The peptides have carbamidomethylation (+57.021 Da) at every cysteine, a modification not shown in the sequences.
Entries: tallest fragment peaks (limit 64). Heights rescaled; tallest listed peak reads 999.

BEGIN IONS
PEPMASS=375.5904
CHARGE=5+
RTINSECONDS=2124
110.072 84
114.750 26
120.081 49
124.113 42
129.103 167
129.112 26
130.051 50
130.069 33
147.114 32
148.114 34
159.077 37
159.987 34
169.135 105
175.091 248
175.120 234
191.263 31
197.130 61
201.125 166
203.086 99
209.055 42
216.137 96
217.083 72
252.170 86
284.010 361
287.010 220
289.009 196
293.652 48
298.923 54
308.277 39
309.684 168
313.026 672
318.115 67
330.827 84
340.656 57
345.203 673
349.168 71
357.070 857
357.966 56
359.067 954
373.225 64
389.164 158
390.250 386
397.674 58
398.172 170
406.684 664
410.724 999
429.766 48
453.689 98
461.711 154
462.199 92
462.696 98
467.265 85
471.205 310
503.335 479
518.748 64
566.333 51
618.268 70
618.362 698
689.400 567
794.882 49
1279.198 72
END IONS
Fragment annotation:
mz,ion
110.072,imm H
175.091,int. MA-CO
175.120,y1
201.125,int. IS
203.086,int. MA
216.137,b2
217.083,int. SE
252.170,y4++
309.684,y5++
318.115,int. MAD
340.656,b6-NH3++
345.203,y6++
349.168,b6++
373.225,y3-NH3
390.250,y3
397.674,b7-H2O++
398.172,b7-NH3++
406.684,b7++
410.724,y7++
462.199,b8-H2O++
462.696,b8-NH3++
467.265,y8++
471.205,b8++
503.335,y4
518.748,b9-H2O++
618.362,y5
689.400,y6
Putative IDs: {"SKHSEQDELMADISKR": 0.55, "SKHSEQN[Deamidated]ELMADISKR": 0.30}

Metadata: The sample comes from Homo sapiens. The enzyme used for digestion was trypsin. Frag. method: HCD.